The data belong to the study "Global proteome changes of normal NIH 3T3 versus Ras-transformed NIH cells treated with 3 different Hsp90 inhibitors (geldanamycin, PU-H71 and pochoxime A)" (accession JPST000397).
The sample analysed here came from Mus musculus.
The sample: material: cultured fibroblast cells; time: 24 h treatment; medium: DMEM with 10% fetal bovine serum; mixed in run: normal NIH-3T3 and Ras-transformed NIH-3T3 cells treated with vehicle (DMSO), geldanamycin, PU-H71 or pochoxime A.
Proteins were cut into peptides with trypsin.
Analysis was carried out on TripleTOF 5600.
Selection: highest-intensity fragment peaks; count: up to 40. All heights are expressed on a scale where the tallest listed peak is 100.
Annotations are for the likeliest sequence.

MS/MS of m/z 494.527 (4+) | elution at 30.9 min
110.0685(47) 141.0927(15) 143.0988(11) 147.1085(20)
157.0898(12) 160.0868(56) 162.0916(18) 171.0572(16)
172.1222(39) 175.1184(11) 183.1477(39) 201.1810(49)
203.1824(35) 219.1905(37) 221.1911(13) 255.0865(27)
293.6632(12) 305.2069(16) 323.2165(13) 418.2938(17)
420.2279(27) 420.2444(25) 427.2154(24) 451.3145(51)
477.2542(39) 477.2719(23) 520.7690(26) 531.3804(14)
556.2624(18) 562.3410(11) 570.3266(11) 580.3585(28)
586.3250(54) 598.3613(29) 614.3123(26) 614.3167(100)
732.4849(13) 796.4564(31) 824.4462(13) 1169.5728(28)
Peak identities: 614.3167 b3 | 586.3250 a3 | 451.3145 y1 | 110.0685 immonium H | 477.2542 b2 | 796.4564 a5 | 580.3585 y2 | 1169.5728 b8 | 520.7690 b7^2 | 420.2444 b1 | 427.2154 PITD internal | 556.2624 PITDE internal | 824.4462 b5 | 562.3410 y2-18
Putative peptide: [+304.2054]-DGHPITDELLEK[+304.2054]
Posterior probability: 0.99
Modified residues: an iTRAQ 8-plex tag on the N-terminus and an iTRAQ 8-plex tag on K12 | Intensity explained: 45% | Bonds covered: 8 of 11 | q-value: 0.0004 | Protein: Neurolysin, mitochondrial (Nln, Q91YP2) | Taxon: Mus musculus | Order not shown by the fragments: P4-I5, T6-D7